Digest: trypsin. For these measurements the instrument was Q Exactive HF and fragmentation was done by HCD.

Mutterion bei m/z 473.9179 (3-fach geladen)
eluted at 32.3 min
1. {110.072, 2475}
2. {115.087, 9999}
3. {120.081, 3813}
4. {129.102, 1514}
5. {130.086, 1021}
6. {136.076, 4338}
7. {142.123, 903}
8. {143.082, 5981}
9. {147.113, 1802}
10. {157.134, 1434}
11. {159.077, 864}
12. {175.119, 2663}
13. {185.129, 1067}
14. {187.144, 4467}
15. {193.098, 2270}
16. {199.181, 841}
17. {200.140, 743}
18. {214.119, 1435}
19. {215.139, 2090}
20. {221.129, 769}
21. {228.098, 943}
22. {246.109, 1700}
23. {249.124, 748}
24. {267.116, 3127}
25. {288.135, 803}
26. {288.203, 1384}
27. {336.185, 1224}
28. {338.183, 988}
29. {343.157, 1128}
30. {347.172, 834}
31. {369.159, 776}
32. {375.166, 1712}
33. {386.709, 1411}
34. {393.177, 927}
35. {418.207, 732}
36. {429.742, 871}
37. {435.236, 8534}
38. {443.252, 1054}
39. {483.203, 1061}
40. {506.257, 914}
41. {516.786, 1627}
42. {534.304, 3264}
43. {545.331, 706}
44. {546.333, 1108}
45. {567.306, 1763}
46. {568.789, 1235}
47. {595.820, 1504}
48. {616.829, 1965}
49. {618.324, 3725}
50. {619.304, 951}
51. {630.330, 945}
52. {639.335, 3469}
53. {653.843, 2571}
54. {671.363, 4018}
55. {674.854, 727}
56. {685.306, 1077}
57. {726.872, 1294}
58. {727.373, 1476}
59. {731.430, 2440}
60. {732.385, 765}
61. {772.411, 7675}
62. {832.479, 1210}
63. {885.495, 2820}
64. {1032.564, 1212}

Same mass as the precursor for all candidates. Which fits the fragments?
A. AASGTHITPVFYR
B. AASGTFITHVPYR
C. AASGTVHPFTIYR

Answer: B
Match counts for b and y ions: 9 for A, 17 for B and 9 for C.

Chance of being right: 0.99
Fragment matches: 110.072: Imm-H; 115.087: a2; 120.081: Imm-F; 136.076: Imm-Y; 143.082: b2; 159.077: int AS; 175.119: y1; 187.144: int IT-CO; 215.139: int IT; 221.129: int TF-CO; 228.098: int SGT-H2O; 246.109: int SGT; 249.124: int TF; 336.185: y5++; 338.183: y2; 386.709: y6++; 393.177: int SGTF; 418.207: y3-NH3; 435.236: y3; 443.252: y7++; 516.786: y8++; 534.304: y4; 567.306: y9++; 595.820: y10++; 630.330: b7-H2O; 639.335: y11++; 671.363: y5; 674.854: y12++; 772.411: y6; 885.495: y7; 1032.564: y8